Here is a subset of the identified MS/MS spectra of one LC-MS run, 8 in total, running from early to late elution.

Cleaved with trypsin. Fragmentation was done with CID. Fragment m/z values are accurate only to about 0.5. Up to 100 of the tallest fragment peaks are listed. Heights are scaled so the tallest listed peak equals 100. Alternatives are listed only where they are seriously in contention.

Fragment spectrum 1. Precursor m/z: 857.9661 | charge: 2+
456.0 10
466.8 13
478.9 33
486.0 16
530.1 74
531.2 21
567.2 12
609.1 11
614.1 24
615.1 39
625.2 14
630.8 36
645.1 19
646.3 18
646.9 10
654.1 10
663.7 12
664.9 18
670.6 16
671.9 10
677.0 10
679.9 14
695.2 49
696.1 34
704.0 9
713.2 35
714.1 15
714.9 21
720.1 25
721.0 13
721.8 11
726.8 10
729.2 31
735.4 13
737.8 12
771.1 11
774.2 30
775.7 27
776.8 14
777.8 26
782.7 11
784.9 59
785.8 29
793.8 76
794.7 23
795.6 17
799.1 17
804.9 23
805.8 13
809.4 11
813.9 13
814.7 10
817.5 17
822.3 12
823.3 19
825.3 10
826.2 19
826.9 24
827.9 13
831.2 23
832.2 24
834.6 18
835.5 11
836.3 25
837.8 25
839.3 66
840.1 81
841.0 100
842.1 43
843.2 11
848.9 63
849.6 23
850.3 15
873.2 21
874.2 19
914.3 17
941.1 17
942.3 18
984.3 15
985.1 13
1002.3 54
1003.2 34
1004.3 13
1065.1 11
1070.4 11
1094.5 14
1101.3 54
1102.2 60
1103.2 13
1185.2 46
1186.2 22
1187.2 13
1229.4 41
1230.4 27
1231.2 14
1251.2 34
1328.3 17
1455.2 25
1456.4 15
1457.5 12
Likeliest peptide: KEEVKVEVEDGNVLK (0.99)
Elemental formula: C74H127N19O27 | Monoisotopic mass: 1713.9149 Da
Fragment assignments:
456.0: y4-NH3
486.0: b4
530.1: y5
531.2: y5 isotope
614.1: b5
615.1: y11++
645.1: y6
695.2: b6-H2O
713.2: b6
714.1: b6 isotope
729.2: y13++
774.2: y7
784.9: b14++ or y14-H2O++
793.8: y14++
848.9: parent-H2O++
873.2: y8
984.3: y9-H2O
1002.3: y9
1003.2: y9 isotope
1070.4: b9
1101.3: y10
1185.2: b10
1186.2: b10 isotope
1229.4: y11
1230.4: y11 isotope

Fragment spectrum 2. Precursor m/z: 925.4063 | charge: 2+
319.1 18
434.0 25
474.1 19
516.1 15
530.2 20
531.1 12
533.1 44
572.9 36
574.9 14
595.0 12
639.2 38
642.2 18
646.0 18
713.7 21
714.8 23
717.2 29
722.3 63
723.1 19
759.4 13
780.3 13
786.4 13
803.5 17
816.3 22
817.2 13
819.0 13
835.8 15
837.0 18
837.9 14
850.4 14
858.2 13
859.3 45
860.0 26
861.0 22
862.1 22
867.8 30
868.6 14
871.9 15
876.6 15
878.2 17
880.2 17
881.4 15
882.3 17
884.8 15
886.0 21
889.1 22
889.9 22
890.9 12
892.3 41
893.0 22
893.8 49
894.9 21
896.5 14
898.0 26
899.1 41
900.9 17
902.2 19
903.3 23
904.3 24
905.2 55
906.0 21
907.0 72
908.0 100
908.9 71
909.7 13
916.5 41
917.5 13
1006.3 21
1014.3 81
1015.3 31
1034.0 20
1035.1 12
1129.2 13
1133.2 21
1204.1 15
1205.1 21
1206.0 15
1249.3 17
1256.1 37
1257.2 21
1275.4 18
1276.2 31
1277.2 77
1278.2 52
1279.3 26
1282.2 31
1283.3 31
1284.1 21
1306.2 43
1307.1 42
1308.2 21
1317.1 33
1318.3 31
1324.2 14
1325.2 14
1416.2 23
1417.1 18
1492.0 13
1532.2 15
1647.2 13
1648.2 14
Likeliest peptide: DQYHGGTC(+57.02)DVAIVDDGK (0.99)
Elemental formula: C76H116N22O30S | Monoisotopic mass: 1848.7948 Da
Fragment assignments:
319.1: y3
434.0: y4
533.1: y5
572.9: a5
646.0: y6
717.2: y7
722.3: y14++
803.5: y15++
816.3: y8
817.2: y8 isotope
867.8: y16++
1034.0: b9
1035.1: b9 isotope
1133.2: b10
1204.1: b11
1249.3: y12
1306.2: y13
1307.1: y13 isotope
1317.1: b12
1318.3: b12 isotope
1416.2: b13
1417.1: b13 isotope

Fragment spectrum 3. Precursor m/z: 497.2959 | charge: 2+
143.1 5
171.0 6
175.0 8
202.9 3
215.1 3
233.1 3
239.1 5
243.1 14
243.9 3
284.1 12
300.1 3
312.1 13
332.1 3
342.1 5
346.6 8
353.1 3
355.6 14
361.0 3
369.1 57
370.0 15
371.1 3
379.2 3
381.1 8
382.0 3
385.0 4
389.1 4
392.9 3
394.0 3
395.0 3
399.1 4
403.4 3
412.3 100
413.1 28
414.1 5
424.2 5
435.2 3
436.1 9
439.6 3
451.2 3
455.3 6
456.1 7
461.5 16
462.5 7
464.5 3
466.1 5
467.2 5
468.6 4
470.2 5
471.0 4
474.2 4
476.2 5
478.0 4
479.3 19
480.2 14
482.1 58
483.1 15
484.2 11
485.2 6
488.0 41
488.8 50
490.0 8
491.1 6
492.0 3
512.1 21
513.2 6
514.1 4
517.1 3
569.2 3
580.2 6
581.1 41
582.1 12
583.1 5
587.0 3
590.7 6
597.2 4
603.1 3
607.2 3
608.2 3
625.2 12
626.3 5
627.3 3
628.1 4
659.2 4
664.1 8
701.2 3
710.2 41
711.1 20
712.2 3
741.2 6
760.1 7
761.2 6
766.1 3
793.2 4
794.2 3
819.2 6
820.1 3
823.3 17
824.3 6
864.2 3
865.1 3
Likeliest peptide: GIIEVIGHR (0.99)
Elemental formula: C44H76N14O12 | Monoisotopic mass: 992.5767 Da
Fragment assignments:
171.0: b2
175.0: y1
284.1: b3
312.1: y2
346.6: y6-H2O++
355.6: y6++
369.1: y3
370.0: y3 isotope
412.3: y7++
413.1: b4
414.1: b4 isotope
482.1: y4
483.1: y4 isotope
488.0: parent-H2O++
512.1: b5
513.2: b5 isotope
581.1: y5
582.1: y5 isotope
607.2: b6-H2O
625.2: b6
626.3: b6 isotope
710.2: y6
711.1: y6 isotope
819.2: b8
820.1: b8 isotope
823.3: y7
824.3: y7 isotope

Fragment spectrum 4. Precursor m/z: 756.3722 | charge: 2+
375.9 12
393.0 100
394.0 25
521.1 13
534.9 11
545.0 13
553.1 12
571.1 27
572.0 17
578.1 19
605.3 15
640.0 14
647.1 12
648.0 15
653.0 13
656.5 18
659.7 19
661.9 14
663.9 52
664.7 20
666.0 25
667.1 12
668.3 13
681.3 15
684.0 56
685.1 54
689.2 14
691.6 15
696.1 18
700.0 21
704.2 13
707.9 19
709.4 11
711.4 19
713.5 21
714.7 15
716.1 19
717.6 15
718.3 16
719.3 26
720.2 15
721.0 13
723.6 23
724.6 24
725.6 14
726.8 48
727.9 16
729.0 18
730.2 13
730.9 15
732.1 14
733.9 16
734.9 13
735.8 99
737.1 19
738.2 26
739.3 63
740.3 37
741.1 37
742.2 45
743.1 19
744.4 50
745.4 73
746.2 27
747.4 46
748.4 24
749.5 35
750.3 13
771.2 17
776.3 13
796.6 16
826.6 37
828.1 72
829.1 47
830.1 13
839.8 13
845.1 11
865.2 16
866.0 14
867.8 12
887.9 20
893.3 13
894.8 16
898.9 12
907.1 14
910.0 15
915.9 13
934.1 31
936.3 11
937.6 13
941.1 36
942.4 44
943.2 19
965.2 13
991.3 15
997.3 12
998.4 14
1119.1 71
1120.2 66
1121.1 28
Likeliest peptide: LTGDALLSYGQPNY (0.90)
Elemental formula: C68H102N16O23 | Monoisotopic mass: 1510.7304 Da
Fragment assignments:
393.0: y3
394.0: y3 isotope
521.1: y4
553.1: b6-H2O
571.1: b6
578.1: y5
684.0: b7
741.1: y6
747.4: parent-H2O++
771.2: b8
828.1: y7
829.1: y7 isotope
934.1: b9
941.1: y8
991.3: b10
1119.1: b11

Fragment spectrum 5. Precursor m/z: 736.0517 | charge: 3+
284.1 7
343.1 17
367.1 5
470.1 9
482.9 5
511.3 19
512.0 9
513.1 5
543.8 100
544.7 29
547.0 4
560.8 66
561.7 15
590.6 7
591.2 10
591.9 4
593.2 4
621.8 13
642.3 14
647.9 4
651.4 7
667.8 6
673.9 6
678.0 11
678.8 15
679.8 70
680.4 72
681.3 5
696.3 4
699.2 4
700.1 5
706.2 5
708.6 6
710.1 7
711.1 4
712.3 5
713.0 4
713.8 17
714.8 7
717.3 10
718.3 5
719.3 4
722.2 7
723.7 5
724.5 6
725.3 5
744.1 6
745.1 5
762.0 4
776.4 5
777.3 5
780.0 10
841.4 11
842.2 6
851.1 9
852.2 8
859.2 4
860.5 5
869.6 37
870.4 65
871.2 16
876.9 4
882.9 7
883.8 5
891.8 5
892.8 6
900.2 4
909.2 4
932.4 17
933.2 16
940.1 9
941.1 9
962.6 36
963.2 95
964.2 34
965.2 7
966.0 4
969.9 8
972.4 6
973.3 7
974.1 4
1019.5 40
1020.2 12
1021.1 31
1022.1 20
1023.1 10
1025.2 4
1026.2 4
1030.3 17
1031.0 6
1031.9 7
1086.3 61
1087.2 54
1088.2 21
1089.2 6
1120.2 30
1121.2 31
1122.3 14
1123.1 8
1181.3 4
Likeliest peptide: VYC(+57.02)PLFAIGVPGDFNGGVPVK (0.90)
Elemental formula: C104H156N24O27S | Monoisotopic mass: 2205.1292 Da
Fragment assignments:
343.1: y3
543.8: y11++
560.8: b10++
593.2: y12++
621.8: y13++
678.8: y14++
713.8: y15++
780.0: b6
851.1: b7
932.4: y9 or b18++
1030.3: b20++
1086.3: y11
1120.2: b10

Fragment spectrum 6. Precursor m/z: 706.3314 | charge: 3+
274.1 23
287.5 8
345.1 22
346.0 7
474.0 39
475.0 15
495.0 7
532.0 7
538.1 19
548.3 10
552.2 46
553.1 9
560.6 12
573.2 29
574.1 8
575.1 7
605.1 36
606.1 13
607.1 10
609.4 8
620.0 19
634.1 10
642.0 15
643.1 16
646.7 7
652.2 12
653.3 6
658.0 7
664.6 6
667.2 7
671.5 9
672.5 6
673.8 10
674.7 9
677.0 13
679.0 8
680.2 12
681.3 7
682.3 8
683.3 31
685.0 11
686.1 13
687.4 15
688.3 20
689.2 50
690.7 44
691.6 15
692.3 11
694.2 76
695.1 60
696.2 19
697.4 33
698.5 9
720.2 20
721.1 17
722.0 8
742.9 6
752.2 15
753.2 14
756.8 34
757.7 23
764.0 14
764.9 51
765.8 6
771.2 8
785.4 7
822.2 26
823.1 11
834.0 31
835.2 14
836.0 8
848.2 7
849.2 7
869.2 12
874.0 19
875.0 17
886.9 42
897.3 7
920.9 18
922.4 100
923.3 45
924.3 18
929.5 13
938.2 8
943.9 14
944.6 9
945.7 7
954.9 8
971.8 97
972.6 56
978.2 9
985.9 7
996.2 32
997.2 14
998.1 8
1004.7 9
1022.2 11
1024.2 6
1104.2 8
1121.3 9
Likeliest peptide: LEGEEYLSTVDEFMEAVR (0.99)
Elemental formula: C92H141N21O34S | Monoisotopic mass: 2115.9671 Da
Fragment assignments:
274.1: y2
345.1: y3
474.0: y4
475.0: y4 isotope
548.3: y9++
552.2: b10-H2O++
605.1: y5
606.1: y5 isotope
642.0: y11++
683.3: b12++
752.2: y6
756.8: b13++
822.2: b14++
834.0: b7
835.2: b7 isotope
886.9: b15++
922.4: b16++
971.8: b17++
978.2: y8-H2O
996.2: y8
997.2: y8 isotope
1022.2: b9
1121.3: b10

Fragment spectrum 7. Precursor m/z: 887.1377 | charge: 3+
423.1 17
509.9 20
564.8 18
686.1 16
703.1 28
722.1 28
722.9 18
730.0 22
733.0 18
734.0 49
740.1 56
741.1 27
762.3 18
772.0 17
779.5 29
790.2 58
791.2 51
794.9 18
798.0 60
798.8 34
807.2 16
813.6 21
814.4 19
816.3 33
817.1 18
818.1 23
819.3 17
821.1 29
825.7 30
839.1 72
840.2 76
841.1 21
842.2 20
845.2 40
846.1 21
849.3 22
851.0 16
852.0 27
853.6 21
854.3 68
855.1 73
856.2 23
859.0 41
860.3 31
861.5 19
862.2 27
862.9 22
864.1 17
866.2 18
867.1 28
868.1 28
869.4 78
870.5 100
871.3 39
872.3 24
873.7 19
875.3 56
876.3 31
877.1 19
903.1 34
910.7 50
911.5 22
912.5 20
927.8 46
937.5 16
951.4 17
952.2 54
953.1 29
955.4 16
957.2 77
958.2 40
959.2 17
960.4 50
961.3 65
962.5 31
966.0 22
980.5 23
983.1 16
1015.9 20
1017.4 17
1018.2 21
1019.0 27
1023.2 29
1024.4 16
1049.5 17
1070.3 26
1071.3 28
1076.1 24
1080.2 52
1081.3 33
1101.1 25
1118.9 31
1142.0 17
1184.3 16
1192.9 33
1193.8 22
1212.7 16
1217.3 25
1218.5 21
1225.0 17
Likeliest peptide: LRDLLDISPALTEAAGAIVDDSFTR (0.99)
Elemental formula: C116H191N31O40 | Monoisotopic mass: 2658.3865 Da
Fragment assignments:
423.1: y3
722.1: y6-H2O
740.1: y6
741.1: y6 isotope
790.2: b15++
839.1: y7
854.3: b17++
910.7: y18++ or b18++
952.2: y8
953.1: y8 isotope
960.4: b19++
1080.2: y10
1081.3: y10 isotope
1118.9: b22++
1192.9: b23++

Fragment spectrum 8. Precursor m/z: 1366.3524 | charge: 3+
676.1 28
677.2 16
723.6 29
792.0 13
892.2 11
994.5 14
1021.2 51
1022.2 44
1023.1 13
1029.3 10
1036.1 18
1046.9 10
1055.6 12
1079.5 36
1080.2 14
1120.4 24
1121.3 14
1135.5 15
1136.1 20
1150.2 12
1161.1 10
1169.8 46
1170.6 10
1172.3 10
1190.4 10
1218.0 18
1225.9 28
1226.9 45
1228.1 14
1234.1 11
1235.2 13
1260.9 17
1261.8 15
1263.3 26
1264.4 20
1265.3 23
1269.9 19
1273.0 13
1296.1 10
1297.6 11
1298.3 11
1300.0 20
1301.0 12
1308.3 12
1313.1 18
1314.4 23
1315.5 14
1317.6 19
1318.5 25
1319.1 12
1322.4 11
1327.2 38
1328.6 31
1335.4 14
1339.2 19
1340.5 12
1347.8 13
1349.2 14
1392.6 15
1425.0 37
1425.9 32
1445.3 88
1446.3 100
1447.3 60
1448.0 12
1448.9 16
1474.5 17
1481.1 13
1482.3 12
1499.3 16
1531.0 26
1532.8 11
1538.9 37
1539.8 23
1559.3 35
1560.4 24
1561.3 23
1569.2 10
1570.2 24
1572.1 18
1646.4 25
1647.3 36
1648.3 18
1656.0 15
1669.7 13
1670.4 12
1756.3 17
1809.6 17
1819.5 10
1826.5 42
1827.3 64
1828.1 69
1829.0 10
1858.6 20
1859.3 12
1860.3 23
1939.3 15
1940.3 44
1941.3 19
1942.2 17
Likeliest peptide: GPIQLSYNYNYGQAGEALGLDLLSNPDLVETDPVVSFK (0.90)
Elemental formula: C185H282N44O61 | Monoisotopic mass: 4096.0317 Da
Fragment assignments:
676.1: y6
677.2: y6 isotope
892.2: y8
1021.2: y9
1036.1: b9
1079.5: y20++
1120.4: y10
1121.3: y10 isotope
1136.1: y21++
1150.2: b10
1169.8: b22++
1225.9: b23++
1300.0: y25++
1392.6: y27++
1445.3: y13
1531.0: y29++
1538.9: b29++
1646.4: y15
1669.7: y31++
1809.6: b17-NH3 or b34++
1826.5: b17
1858.6: b35++